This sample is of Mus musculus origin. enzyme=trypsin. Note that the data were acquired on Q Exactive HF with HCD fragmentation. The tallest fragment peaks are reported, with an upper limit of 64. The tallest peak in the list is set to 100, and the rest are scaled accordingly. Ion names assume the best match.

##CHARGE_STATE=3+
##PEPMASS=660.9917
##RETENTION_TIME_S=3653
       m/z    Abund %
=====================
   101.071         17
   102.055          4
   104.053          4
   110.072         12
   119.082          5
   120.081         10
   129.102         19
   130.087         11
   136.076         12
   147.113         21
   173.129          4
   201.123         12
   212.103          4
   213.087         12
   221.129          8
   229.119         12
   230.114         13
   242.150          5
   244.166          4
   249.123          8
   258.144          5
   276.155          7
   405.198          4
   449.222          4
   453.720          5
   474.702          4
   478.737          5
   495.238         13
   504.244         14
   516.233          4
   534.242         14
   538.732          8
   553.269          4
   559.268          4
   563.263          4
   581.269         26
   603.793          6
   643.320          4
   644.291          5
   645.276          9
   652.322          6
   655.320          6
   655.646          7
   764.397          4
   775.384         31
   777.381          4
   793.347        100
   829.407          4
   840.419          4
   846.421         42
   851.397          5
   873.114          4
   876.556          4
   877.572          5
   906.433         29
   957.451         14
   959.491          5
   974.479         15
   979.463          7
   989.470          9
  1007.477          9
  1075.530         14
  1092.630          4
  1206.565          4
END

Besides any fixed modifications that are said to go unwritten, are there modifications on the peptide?
No, none.

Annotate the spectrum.
147.113,y1 +K
276.155,y2 +E
405.198,y3 +E
534.242,y4 +E
775.384,y6 +LQ
846.421,y7 +A
974.479,y8 +Q
1075.530,y9 +T
652.322,y11^2+ +DI
581.269,b5
793.347,b7 +PD
906.433,b8 +I
453.720,b8^2+
1007.477,b9 +T
504.244,b9^2+
1206.565,b11 +QA
603.793,b11^2+
129.102,y1-H2O
130.087,y1-NH3
258.144,y2-H2O
516.233,y4-H2O
644.291,y5-H2O
645.276,y5-NH3
957.451,y8-NH3
478.737,y8-H2O^2+
643.320,y11-H2O^2+
563.263,b5-H2O
989.470,b9-H2O
495.238,b9-H2O^2+
559.268,b10-H2O^2+
655.320,precursor-NH3^3+
201.123,internal DI-CO
212.103,internal TQ-H2O
213.087,internal PD
229.119,internal DI
230.114,internal TQ
242.150,internal LQ
101.071,imm. Q
102.055,imm. E
136.076,imm. Y

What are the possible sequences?
RSYSSPDITQALQEEEK (confident)

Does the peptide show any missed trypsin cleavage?
1 found, after R1.